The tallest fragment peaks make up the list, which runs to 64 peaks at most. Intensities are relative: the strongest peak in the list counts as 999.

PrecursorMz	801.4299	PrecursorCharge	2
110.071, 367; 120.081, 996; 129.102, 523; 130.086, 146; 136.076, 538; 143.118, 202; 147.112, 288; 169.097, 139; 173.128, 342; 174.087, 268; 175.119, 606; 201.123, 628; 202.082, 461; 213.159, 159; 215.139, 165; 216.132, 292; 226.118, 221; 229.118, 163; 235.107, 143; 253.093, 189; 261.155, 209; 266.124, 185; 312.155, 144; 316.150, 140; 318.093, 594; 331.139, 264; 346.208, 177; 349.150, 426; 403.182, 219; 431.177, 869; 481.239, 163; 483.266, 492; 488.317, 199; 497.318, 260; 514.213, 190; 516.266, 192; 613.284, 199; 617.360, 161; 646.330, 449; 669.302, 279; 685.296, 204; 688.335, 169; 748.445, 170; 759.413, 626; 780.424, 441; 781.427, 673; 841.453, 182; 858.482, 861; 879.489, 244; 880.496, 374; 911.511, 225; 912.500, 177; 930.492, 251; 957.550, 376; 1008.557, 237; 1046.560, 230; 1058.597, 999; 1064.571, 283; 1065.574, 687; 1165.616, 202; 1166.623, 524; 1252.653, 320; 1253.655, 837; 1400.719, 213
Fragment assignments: y1 at 147.112, y3 at 346.208, y4 at 483.266, y5 at 646.330, y6 at 759.413, y7 at 858.482, y8 at 957.550, y9 at 1058.597, b2 at 201.123, b3 at 316.150, b4 at 431.177, y1-18 at 129.102, y1-17 at 130.086, y7-17 at 841.453, a2 at 173.128, a4 at 403.182, int(SDD) at 318.093, immonium H at 110.071, immonium Y at 136.076
Interpretation: ISDDITVVLYHQAK
P(correct): 99%
Elemental formula: C72H116N18O23; Explained intensity: 40%; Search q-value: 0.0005; Observed mass: 1600.845 Da; Stretches of unproven order: I1-S2, Q12-A13

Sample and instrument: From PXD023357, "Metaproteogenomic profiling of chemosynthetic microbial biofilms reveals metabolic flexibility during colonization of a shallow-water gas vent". Recorded for this sample: organism: microbial mat metagenome (Epsilon- and Gammaproteobacteria); material: filamentous microbial biofilm; setting: shallow-water marine gas vent, about 3 m depth; extract: total protein, Laemmli buffer and urea, in-gel trypsin digest; method: label-free nanoLC-MS/MS, C18, Q Exactive HF, data-dependent acquisition. The sample was digested using trypsin.